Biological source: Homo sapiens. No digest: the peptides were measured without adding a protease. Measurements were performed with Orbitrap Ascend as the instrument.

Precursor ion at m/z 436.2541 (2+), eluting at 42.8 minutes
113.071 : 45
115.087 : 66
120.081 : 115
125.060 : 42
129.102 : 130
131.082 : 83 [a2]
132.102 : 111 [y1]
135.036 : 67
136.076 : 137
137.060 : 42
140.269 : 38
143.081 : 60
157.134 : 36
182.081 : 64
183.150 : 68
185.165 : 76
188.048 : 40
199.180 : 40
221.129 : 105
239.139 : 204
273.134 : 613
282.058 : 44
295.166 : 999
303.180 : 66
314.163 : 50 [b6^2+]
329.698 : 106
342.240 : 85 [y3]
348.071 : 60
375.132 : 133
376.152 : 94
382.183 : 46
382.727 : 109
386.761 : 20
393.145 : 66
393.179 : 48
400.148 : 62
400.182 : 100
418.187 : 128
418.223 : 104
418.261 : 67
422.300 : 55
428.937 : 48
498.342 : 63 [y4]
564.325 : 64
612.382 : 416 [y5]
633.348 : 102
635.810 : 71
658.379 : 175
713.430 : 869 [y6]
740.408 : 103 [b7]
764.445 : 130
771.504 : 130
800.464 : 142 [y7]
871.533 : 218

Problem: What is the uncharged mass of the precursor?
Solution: The value is 870.494 Da, the product of (m/z − 1.00728) and 2.

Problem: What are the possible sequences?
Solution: ASTNRPLL - 99%